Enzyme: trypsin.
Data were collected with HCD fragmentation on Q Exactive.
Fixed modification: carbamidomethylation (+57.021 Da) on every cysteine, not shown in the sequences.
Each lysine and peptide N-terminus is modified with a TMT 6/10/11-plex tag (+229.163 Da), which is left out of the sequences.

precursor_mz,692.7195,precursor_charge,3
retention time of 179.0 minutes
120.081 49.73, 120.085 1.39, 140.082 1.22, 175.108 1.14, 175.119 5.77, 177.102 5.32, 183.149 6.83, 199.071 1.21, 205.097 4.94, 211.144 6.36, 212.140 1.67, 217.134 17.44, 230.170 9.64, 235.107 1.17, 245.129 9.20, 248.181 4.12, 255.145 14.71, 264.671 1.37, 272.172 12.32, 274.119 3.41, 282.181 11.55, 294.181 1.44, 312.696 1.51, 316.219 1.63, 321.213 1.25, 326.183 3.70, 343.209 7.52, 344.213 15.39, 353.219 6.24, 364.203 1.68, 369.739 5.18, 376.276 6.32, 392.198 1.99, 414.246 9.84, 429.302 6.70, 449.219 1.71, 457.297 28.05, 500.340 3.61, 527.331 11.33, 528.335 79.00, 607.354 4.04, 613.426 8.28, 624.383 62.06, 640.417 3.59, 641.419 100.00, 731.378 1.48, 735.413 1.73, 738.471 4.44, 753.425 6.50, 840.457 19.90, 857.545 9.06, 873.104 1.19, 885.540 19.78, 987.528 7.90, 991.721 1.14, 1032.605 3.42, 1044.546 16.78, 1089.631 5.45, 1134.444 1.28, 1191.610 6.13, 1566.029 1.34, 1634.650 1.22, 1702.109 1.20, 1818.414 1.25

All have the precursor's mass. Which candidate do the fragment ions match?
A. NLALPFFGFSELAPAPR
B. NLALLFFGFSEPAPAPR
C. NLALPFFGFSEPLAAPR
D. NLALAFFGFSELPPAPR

Candidate C. The b and y ions that match come to 18 for A, 7 for B, 20 for C and 7 for D.

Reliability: 0.99
Peak assignments: 120.08 F immonium, 175.12 y1, 177.10 int FG-28, 183.15 int LP-28, 205.10 int FG, 211.14 int LP, 217.13 int PF-28, 230.17 intact tag, 235.11 int FS, 245.13 int PF, 255.15 y2-17, 272.17 y2, 282.18 int ALP, 312.70 y6(2+), 316.22 a1, 326.18 y3-17, 343.21 y3, 344.21 b1, 353.22 int PLAA, 392.20 int PFF, 414.25 y4, 429.30 a2, 449.22 int PFFG, 457.30 b2, 500.34 a3, 527.33 y5, 528.34 b3, 607.35 y6-17, 613.43 a4, 624.38 y6, 641.42 b4, 735.41 y7-18, 738.47 b5, 753.43 y7, 840.46 y8, 857.55 a6, 885.54 b6, 987.53 y9, 1032.61 b7, 1044.55 y10, 1089.63 b8, 1191.61 y11